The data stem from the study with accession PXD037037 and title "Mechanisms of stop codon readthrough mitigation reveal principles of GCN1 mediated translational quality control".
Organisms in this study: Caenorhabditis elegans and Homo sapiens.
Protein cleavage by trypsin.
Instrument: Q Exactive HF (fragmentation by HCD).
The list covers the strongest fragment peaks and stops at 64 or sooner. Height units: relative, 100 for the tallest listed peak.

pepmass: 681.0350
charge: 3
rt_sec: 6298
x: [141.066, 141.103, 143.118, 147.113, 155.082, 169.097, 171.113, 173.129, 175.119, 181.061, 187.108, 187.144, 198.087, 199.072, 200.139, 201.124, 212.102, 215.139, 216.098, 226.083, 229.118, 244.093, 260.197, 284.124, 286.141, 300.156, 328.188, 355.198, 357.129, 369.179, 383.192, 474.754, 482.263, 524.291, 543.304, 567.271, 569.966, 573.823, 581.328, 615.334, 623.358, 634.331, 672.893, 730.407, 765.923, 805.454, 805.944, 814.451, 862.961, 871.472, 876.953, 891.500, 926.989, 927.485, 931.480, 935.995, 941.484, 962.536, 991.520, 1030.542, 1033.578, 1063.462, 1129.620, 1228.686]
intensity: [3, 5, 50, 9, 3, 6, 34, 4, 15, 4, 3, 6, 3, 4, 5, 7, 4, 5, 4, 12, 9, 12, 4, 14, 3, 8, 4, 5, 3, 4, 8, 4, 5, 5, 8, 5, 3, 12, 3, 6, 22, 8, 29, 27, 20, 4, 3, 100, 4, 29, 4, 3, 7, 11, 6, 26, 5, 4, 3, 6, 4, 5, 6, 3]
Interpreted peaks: 814.451 is y15++, 143.118 is a2, 171.113 is b2, 672.893 is y12++, 871.472 is y16++, 730.407 is y13++, 935.995 is y17++, 623.358 is y11++, 765.923 is y14++, 175.119 is y1, 284.124 is int PAD, 573.823 is y10++, 226.083 is int EN-H2O, 244.093 is int EN, 927.485 is y17-NH3++, 229.118 is int VE, 383.192 is int PADV, 300.156 is b3, 634.331 is y5, 201.124 is int VE-CO, 926.989 is y17-H2O++, 931.480 is y8-NH3, 169.097 is int PA, 1030.542 is y9-NH3, 1129.620 is y10-NH3, 141.103 is int PA-CO, 524.291 is y9++, 482.263 is int PADVV, 216.098 is int EN-CO, 862.961 is y16-NH3++, 212.102 is int NP, 474.754 is y8++, 286.141 is int ADV, 187.108 is int VS, 1228.686 is y11-NH3, 581.328 is int PADVVV, 805.944 is y15-NH3++
Candidate: AVENPADVVVVSARPYAQR
Match confidence: very strong
Molecular formula: C89H145N27O28; Calculated monoisotopic mass: 2040.0752 Da; Share of listed intensity explained: 81%; Backbone bonds with an ion: 12 of 18; From protein: Small ribosomal subunit protein uS2 (rps-0, P46769); Species: Caenorhabditis elegans; Precursor neutral mass: 2040.083 Da; Specificity: one end was not made by the enzyme; Residues the ladder does not order: A1-V2, S12-R14, P15-Q18